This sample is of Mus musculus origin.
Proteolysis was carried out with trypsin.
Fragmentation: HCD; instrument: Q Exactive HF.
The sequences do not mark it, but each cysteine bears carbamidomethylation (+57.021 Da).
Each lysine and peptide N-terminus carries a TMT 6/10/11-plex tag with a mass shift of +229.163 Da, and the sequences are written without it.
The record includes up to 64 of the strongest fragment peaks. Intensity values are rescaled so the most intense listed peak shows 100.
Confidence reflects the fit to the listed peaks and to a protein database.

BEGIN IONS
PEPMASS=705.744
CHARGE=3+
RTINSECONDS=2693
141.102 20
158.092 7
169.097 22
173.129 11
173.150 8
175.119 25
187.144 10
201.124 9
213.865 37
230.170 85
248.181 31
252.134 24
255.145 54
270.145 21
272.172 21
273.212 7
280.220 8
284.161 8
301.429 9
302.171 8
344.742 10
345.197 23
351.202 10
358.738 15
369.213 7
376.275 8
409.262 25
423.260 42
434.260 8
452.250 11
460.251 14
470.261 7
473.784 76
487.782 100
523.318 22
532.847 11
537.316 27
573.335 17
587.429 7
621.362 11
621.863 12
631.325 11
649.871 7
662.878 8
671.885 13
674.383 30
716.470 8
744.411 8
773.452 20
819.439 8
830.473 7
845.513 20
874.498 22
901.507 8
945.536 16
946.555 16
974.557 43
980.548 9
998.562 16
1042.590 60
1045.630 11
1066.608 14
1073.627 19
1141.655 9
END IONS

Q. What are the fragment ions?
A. 487.782 = b4++, 230.170 = cleaved tag, 1042.590 = y10, 255.145 = y2-NH3, 974.557 = b4, 423.260 = b3++, 674.383 = y6, 537.316 = b5++, 175.119 = y1, 252.134 = int. PAT-H2O, 874.498 = y8, 169.097 = int. PA, 270.145 = int. PAT, 272.172 = y2, 773.452 = y7, 141.102 = int. PA-CO, 845.513 = b3, 1073.627 = b5, 573.335 = y5, 945.536 = y9, 946.555 = a4, 358.738 = b2++, 460.251 = y4, 671.885 = b8++, 621.863 = b7++ M+1, 621.362 = b7++, 173.129 = int. TV-CO, 1045.630 = a5, 1141.655 = y11, 201.124 = int. TV, 662.878 = b8-H2O++, 284.161 = int. TVT-H2O, 302.171 = int. TVT, 716.470 = b2, 470.261 = int. PATVT, 158.092 = y1-NH3, 369.213 = int. VPAT, 587.429 = b1

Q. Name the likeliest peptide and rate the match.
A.
  KEEEVPATVTISTPR (0.99)

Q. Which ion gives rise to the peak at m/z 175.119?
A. m/z 175.119: y1, the last residue (R), charge 1+.